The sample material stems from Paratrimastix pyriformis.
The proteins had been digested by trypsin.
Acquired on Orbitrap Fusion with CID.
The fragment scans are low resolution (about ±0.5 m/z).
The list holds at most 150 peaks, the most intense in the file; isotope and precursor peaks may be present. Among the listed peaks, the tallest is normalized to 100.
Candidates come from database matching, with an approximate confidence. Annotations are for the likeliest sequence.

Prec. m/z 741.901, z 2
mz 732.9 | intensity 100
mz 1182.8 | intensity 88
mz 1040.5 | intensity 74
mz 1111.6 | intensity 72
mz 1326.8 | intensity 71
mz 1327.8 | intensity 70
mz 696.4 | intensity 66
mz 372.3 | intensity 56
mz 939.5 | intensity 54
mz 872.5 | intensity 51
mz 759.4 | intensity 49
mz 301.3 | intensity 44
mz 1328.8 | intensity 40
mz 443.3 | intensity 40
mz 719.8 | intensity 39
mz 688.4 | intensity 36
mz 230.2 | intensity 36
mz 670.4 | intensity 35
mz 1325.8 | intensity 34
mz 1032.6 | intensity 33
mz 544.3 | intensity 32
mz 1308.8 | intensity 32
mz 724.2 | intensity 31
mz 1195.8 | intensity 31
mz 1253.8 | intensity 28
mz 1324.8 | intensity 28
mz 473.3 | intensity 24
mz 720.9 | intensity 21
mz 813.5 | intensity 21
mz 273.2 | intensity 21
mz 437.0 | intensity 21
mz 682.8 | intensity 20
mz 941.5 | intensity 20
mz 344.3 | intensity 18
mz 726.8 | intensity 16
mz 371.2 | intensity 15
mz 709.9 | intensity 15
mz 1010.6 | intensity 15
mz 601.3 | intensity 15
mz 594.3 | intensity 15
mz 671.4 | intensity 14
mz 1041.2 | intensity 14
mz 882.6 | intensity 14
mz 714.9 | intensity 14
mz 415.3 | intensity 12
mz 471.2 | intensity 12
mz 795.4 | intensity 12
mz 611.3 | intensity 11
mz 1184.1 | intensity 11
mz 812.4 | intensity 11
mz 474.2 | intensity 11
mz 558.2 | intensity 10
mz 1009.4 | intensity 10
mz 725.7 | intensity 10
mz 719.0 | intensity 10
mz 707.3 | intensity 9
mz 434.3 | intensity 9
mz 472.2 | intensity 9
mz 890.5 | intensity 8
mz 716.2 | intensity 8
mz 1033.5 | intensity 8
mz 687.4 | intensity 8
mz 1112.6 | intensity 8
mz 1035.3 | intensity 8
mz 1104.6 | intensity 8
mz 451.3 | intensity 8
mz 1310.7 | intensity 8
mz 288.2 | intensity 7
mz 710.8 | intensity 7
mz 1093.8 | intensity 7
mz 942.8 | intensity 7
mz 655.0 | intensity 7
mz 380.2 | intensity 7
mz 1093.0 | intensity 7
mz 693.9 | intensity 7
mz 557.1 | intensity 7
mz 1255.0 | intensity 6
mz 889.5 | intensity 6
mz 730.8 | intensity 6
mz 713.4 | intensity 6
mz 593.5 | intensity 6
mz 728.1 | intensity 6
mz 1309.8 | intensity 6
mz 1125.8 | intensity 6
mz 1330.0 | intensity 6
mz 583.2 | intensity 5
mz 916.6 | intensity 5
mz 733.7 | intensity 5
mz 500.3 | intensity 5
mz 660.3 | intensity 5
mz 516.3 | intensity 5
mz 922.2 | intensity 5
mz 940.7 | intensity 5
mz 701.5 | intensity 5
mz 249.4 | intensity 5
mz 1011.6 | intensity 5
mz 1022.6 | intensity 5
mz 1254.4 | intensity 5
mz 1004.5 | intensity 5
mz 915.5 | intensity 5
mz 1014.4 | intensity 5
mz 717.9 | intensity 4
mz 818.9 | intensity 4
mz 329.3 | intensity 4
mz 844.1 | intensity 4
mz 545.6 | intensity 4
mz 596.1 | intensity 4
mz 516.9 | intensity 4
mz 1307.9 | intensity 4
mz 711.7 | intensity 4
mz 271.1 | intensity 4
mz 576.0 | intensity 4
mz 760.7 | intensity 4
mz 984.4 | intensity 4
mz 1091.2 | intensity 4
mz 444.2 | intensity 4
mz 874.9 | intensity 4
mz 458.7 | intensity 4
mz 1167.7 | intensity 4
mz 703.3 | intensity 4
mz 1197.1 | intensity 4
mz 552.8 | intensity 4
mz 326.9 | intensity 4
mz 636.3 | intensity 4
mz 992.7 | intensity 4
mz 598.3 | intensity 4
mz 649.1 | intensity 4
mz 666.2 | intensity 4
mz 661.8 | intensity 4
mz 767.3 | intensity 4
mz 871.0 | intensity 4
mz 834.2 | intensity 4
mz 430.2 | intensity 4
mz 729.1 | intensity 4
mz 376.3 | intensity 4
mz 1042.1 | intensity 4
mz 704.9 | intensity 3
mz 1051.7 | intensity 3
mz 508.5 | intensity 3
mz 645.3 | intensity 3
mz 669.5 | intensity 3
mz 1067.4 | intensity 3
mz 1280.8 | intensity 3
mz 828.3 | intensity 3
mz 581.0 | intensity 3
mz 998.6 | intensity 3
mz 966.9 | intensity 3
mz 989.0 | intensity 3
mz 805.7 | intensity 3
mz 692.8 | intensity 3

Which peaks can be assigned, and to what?
a1 (273.2), y2 (288.2), b1 (301.3), a2 (344.3), b2 (372.3), a3 (415.3), y3-17 (434.3), b3 (443.3), b3 M+1 (444.2), y3 (451.3), b4 (544.3), y4-17 (594.3), b5 (601.3), y4 (611.3), b6-18 (670.4), b6-18 M+1 (671.4), b6 (688.4), y5-17 (707.3), precursor-18^2 (732.9), b7 (759.4), y6 (795.4), b8 (872.5), y7 (882.6), y8 (939.5), y8 M+1 (940.7), y9-18 (1022.6), b9 (1032.6), b9 M+1 (1033.5), y9 (1040.5), y10 (1111.6), y10 M+1 (1112.6), a10 (1167.7), y11 (1182.8), b11 (1308.8), b11 M+1 (1309.8)

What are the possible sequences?
[+229.1629]-AAATGSALC[+57.0215]YLR
Estimated confidence: 99%